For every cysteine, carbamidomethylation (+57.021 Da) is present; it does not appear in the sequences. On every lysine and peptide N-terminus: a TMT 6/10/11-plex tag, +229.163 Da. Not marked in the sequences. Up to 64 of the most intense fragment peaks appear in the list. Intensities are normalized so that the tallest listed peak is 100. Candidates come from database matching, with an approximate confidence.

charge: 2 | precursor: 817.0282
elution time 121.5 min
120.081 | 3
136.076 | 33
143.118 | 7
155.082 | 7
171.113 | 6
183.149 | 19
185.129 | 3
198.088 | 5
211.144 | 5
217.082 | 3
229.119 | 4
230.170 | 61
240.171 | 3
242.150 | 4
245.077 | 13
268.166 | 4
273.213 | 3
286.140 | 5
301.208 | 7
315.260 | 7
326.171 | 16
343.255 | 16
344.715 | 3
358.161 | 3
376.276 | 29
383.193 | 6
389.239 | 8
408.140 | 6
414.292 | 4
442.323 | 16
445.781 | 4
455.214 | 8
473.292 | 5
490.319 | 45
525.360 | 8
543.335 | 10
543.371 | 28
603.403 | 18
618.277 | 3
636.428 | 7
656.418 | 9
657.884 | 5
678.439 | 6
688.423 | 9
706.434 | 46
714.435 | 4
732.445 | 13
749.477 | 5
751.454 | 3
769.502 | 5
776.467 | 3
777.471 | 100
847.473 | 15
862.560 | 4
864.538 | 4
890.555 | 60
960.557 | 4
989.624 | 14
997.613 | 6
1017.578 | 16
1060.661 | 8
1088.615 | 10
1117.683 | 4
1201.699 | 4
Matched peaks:
| m/z | ion |
|---|---|
| 376.276 | y1+ +K |
| 636.428 | y3+ +FL |
| 751.454 | y4+ +D |
| 864.538 | y5+ +L |
| 301.208 | b1+ +A |
| 414.292 | b2+ +L |
| 543.335 | b3+ +E |
| 656.418 | b4+ +L |
| 769.502 | b5+ +I |
| 997.613 | b7+ +LD |
| 273.213 | a1+ |
| 120.081 | imm(F) |
| 230.170 | cleaved tag |
Best candidate: ALELILDFLK (prob. 90%)
PTMs: only the fixed ones; Calculated mass: 1632.0268 Da; Cleavages seen: 8 of 9; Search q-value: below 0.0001; Neutral mass: 1632.042 Da; Residues whose order the peaks leave open: F8-L9
Likely co-fragmented peptide: IVTYALVAGGTGPIDEYLLAGLDEINK (4+), giving b2+ 442.323, y2+ 490.319, b3+ 543.371, y3+ 603.403, b4+ 706.434, y4+ 732.445, b5+ 777.471, y5+ 847.473, b6+ 890.555, y6+ 960.557, b7+ 989.624, y7+ 1017.578, b8+ 1060.661, y8+ 1088.615, b9+ 1117.683, y9+ 1201.699

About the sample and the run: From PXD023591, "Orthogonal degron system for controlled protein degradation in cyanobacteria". Source species: Synechococcus elongatus PCC 7942 = FACHB-805. Peptides were produced with trypsin as the protease.